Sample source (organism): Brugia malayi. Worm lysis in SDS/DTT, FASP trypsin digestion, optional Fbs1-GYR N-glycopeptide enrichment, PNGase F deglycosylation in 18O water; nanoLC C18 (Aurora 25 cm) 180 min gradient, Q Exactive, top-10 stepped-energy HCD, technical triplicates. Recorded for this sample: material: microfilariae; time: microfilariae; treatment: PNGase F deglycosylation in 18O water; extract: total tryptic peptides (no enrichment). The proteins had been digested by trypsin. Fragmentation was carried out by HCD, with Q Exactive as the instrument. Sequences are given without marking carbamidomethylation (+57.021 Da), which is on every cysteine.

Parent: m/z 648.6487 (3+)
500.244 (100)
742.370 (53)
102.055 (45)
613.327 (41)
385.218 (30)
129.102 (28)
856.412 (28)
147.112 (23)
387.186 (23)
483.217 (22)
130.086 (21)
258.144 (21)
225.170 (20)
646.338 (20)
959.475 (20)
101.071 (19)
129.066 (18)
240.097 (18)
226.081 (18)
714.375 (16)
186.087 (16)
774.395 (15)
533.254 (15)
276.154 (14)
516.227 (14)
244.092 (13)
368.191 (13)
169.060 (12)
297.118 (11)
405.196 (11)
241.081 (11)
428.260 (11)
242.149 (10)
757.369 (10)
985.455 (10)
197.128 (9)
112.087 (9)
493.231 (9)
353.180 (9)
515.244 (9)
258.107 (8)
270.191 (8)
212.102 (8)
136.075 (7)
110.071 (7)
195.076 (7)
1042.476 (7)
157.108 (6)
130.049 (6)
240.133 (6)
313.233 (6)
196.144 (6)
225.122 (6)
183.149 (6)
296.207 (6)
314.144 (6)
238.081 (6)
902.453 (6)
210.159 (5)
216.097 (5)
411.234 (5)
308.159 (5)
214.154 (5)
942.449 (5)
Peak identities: y1 +K at 147.112, y2 +E at 276.154, y3 +E at 405.196, y4 +Q at 533.254, y5 +L at 646.338, y6 +Q at 774.395, y7 +Q at 902.453, y8 +G at 959.475, b2 +RL at 270.191, b3 +D at 385.218, b4 +D at 500.244, b5 +L at 613.327, b6 +E at 742.370, b7 +N at 856.412, b8 +E at 985.455, b8^2 at 493.231, b9 +G at 1042.476, y1-H2O at 129.102, y1-NH3 at 130.086, y2-H2O at 258.144, y3-H2O at 387.186, y4-H2O at 515.244, y4-NH3 at 516.227, y6-NH3 at 757.369, y8-NH3 at 942.449, b3-NH3 at 368.191, b4-NH3 at 483.217, a6 at 714.375, int. GQ at 186.087, int. QL-CO at 214.154, int. EN-CO at 216.097, int. EN-H2O at 226.081, int. QE-H2O at 240.097, int. QL at 242.149, int. EN at 244.092, int. QE at 258.107, int. GQQ at 314.144, imm. Q at 101.071, imm. E at 102.055, imm. R-NH3 at 112.087
Candidate peptides:
* RLDDLENEGQQLQEEK 0.99
Mods: none | Theoretical neutral mass: 1942.9232 Da | Matched intensity: 79% | Cleavages seen: 14 of 15